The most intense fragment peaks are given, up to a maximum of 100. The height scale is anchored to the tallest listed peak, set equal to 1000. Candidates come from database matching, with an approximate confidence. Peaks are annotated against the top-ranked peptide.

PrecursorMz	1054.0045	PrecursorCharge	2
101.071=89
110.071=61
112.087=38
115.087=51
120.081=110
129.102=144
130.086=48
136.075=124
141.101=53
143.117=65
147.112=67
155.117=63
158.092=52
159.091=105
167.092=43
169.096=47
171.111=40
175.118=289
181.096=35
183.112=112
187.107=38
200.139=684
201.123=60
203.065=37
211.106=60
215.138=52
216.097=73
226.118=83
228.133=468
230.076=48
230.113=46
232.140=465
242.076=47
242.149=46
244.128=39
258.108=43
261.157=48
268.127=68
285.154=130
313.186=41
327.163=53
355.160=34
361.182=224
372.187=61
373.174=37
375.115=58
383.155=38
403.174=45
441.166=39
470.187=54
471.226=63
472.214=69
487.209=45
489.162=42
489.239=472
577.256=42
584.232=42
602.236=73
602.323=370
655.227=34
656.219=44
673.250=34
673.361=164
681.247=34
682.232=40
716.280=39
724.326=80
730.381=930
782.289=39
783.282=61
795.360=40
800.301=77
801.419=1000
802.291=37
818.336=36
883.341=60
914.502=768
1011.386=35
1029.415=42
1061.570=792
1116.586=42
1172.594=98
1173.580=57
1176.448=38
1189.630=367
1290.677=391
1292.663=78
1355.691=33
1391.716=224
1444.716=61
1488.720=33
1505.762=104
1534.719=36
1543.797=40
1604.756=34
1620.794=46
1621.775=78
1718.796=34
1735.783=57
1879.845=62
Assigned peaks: 101.071 Q immonium, 112.087 R-NH3 immonium, 120.081 F immonium, 143.117 internal-LG-CO, 158.092 y1-NH3, 171.111 internal-LG, 175.118 y1, 200.139 a2, 203.065 internal-SD, 211.106 b2-NH3, 216.097 internal-NT, 228.133 b2, 230.076 internal-DN, 230.113 internal-TQ, 232.140 y2, 242.149 internal-IQ, 258.108 internal-QE, 261.157 internal-FL, 268.127 b3-NH3, 285.154 b3, 313.186 internal-AIQ, 355.160 b4-NH3, 361.182 y3, 372.187 b4, 375.115 internal-GSDD, 470.187 b5-NH3, 471.226 y4-H2O, 472.214 y4-NH3, 487.209 b5, 489.239 y4, 584.232 b6-H2O, 602.236 b6, 602.323 y5, 673.361 y6, 716.280 b7, 730.381 y7, 800.301 b8-NH3, 801.419 y8, 914.502 y9, 1029.415 b10-NH3, 1061.570 y10, 1172.594 y11-NH3, 1189.630 y11, 1290.677 y12, 1391.716 y13, 1505.762 y14, 1620.794 y15, 1718.796 y16-NH3
Peptide call: NLGSDDNTTQFLAGAIQEGR
How sure: 99%
Modifications: none | Formula: C87H139N27O34 | Calculated monoisotopic mass: 2105.9978 Da | Matched intensity: 77% | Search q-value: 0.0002 | Observed mass: 2105.994 Da

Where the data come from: The proteins were cleaved with trypsin. Which instrument and fragmentation? Q Exactive HF and HCD.